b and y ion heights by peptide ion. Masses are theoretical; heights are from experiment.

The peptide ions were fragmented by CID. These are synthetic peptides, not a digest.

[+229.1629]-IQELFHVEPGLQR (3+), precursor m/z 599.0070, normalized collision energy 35
499.287 100% "b6 2+"
570.336 72% "y5"
860.508 67% "b5"
699.378 56% "y6"
798.447 48% "y7"
548.821 34% "b7 2+"
468.257 28% "y8 2+"
613.343 28% "b8 2+"
713.440 22% "b4"
935.506 9% "y8"
471.313 5% "b2"
541.791 4% "y9 2+"
810.951 4% "b12 2+"
237.145 3% "y4 2+"
343.254 3% "b1"
473.283 3% "y4"
690.380 3% "b10 2+"
997.567 3% "b6"
285.672 2% "y5 2+"
661.869 2% "b9 2+"
746.922 2% "b11 2+"
1225.678 2% "b8"
175.119 1% "y1"
1082.574 1% "y9"

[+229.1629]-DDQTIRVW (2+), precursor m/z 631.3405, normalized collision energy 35
479.761 100% "b6 2+"
460.267 85% "y3"
802.414 79% "b5"
917.484 25% "y7"
345.197 23% "b1"
529.296 21% "b7 2+"
689.330 20% "b4"
588.283 11% "b3"
573.351 7% "y4"
674.398 6% "y5"
459.246 4% "y7 2+"
205.097 3% "y1"
304.166 3% "y2"

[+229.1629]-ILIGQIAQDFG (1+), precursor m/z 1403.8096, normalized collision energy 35
754.502 100% "b5"
867.586 85% "b6"
1181.709 81% "b9"
456.338 51% "b2"
938.624 42% "b7"
1066.682 41% "b8"
569.422 39% "b3"
626.444 25% "b4"
1328.778 14% "b10"
466.193 11% "y4"
1061.563 5% "y10"
778.373 4% "y7"
948.479 3% "y9"

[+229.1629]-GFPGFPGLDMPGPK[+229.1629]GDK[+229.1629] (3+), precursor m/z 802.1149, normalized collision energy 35
644.378 100% "y8 2+"
1117.588 48% "b9"
578.858 33% "y7 2+"
986.042 33% "y15 2+"
1015.034 30% "b16 2+"
735.403 27% "b5"
835.471 24% "y12 2+"
376.276 22% "y1"
530.332 16% "y6 2+"
434.260 15% "b2"
1156.709 15% "y7"
531.313 11% "b3"
1059.656 9% "y6"
1248.628 9% "b10"
1002.561 8% "b8"
548.324 5% "y3"
588.334 5% "b4"
287.192 4% "b1"
1287.750 4% "y8"
889.477 3% "b7"
909.005 3% "y13 2+"
929.010 3% "b14 2+"
937.516 3% "y14 2+"
905.582 2% "y4"
1402.703 2% "b12"
491.303 1% "y2"
758.434 1% "y10 2+"
786.945 1% "y11 2+"
957.521 1% "b15 2+"

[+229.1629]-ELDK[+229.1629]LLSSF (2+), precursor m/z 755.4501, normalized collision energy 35
587.324 100% "b3"
585.879 90% "b6 2+"
672.911 83% "b8 2+"
923.576 74% "y6"
529.337 72% "b5 2+"
629.395 68% "b7 2+"
472.794 36% "b4 2+"
359.213 17% "b1"
1151.687 14% "y8"
1038.603 12% "y7"
472.297 9% "b2"
1057.666 5% "b5"
944.582 4% "b4"
1170.750 4% "b6"
566.318 2% "y5"
576.347 2% "y8 2+"
253.118 1% "y2"
519.805 1% "y7 2+"

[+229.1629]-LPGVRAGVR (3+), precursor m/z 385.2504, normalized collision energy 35
490.316 100% "b8 2+"
497.328 63% "b3"
406.248 62% "y8 2+"
402.246 53% "y4"
343.254 42% "b1"
175.119 33% "y1"
440.307 30% "b2"
376.753 28% "b5 2+"
331.209 26% "y3"
596.397 16% "b4"
412.271 6% "b6 2+"
274.187 4% "y2"
329.211 4% "y6 2+"
279.677 2% "y5 2+"
201.627 1% "y4 2+"
357.722 1% "y7 2+"
880.557 1% "b7"

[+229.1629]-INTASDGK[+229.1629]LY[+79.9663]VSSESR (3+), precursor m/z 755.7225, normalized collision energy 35
717.863 100% "y10 2+"
831.441 51% "b6"
1002.508 22% "b14 2+"
623.364 12% "b8 2+"
262.151 9% "y2"
961.957 9% "y15 2+"
1046.024 9% "b15 2+"
801.421 8% "b10 2+"
679.906 7% "b9 2+"
1020.440 5% "y8"
629.382 4% "b4"
818.893 4% "y12 2+"
850.955 4% "b11 2+"
343.254 3% "b1"
457.297 3% "b2"
558.345 3% "b3"
565.258 3% "y5"
664.326 3% "y6"
854.411 3% "y13 2+"
888.462 3% "b7"
904.935 3% "y14 2+"
907.356 3% "y7"
478.226 2% "y4"
689.352 2% "y9 2+"
716.414 2% "b5"
775.377 2% "y11 2+"
894.471 2% "b12 2+"
391.194 1% "y3"

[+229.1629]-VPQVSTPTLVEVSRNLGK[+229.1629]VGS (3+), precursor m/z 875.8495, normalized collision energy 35
1149.155 100% "y20 2+"
329.239 9% "b1"
987.065 9% "y17 2+"
893.025 6% "y15 2+"
1036.599 6% "y18 2+"
841.498 4% "b6"
623.377 3% "y10 2+"
737.433 3% "y12 2+"
676.419 2% "y5"
789.503 2% "y6"
903.546 2% "y7"
943.549 2% "y16 2+"
1100.629 2% "y19 2+"
554.350 1% "b3"
653.418 1% "b4"
740.450 1% "b5"
862.001 1% "b14 2+"
1146.679 1% "y9"
1245.748 1% "y10"
1785.043 1% "y15"

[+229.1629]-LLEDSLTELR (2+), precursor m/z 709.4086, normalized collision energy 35
718.409 100% "y6"
1130.614 80% "b8"
288.203 55% "y2"
1075.563 52% "y9"
962.479 28% "y8"
343.254 27% "b1"
585.381 27% "b3"
833.436 26% "y7"
787.440 21% "b5"
900.524 20% "b6"
456.338 17% "b2"
1001.572 17% "b7"
1243.698 17% "b9"
631.377 6% "y5"
518.293 3% "y4"
417.246 2% "y3"

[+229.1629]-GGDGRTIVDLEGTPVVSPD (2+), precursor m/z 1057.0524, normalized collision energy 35
898.491 100% "b16 2+"
848.957 89% "b15 2+"
459.240 66% "b3"
942.007 64% "b17 2+"
1100.590 56% "b9"
1654.865 50% "y16"
990.534 32% "b18 2+"
750.896 25% "b13 2+"
550.799 19% "b9 2+"
672.363 18% "b5"
1342.716 17% "b11"
1013.515 16% "y10"
1500.786 16% "b13"
799.423 12% "b14 2+"
985.563 11% "b8"
613.319 10% "y6"
886.494 7% "b7"
1213.674 7% "b10"
1795.975 6% "b16"
700.373 5% "b12 2+"
1399.738 5% "b12"
885.449 4% "y17 2+"
900.431 4% "y9"
1696.907 4% "b15"
607.341 3% "b10 2+"
771.388 3% "y8"
773.410 3% "b6"
1128.542 3% "y11"
1883.007 3% "b17"
344.213 2% "b2"
714.367 2% "y7"
913.960 2% "y18 2+"
318.130 1% "y3"
516.266 1% "y5"
1769.892 1% "y17"

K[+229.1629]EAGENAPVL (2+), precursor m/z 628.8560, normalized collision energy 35
929.489 100% "b7"
563.309 67% "b9 2+"
328.223 53% "y3"
465.248 17% "b7 2+"
513.303 8% "y5"
858.452 7% "b6"
399.260 5% "y4"
744.409 5% "b5"
487.308 3% "b2"
558.345 2% "b3"
699.367 2% "y7"
770.404 2% "y8"
231.170 1% "y2"